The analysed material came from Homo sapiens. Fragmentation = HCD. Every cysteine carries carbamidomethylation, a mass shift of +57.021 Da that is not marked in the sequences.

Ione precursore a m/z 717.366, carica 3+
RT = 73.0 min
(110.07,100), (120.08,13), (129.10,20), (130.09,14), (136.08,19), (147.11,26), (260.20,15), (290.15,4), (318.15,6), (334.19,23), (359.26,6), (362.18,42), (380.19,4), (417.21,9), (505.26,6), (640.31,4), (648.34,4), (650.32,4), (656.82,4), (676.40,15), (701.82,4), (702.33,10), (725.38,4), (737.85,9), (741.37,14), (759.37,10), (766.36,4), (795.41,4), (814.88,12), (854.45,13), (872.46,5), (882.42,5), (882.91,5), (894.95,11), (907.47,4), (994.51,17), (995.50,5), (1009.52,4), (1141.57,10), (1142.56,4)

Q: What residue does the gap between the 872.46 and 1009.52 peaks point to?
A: Taking the difference yields 137.06, in agreement with histidine (H), residue mass 137.06.

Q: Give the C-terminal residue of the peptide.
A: Lysine, i.e. K.

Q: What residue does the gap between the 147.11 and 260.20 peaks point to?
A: Subtraction gives 113.09, which matches the residue mass of leucine or isoleucine (L/I) (113.08).

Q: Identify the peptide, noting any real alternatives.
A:
1. [-17.0265]-QLHPAGATIHFSCAPGYVLK	99%

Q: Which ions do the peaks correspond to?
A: 110.07 imm H, 362.18 b3, 147.11 y1, 334.19 a3, 129.10 y1-H2O, 136.08 imm Y, 994.51 y9, 260.20 y2, 676.40 y6, 130.09 y1-NH3, 741.37 b8-H2O, 120.08 imm F, 854.45 b9-H2O, 814.88 b16²⁺, 894.95 y17²⁺, 759.37 b8, 702.33 b13²⁺, 1141.57 y10, 737.85 b14²⁺, 417.21 int(PGYV), 359.26 y3, 505.26 b10²⁺, 872.46 b9, 1009.52 b10, 640.31 b7-H2O, 907.47 y8, 380.19 b8²⁺

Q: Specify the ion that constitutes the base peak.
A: That's imm H at m/z 110.07, in other words the immonium ion of histidine.

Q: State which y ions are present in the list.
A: y1, y2, y3, y6, y8, y9, y10 and y17.

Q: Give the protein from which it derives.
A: Seizure protein 6 homolog (SEZ6, Q53EL9), residues 854 to 873.

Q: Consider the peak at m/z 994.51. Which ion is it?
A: The ion y9 accounts for m/z 994.51: the last 9 residues (SCAPGYVLK), charge 1+.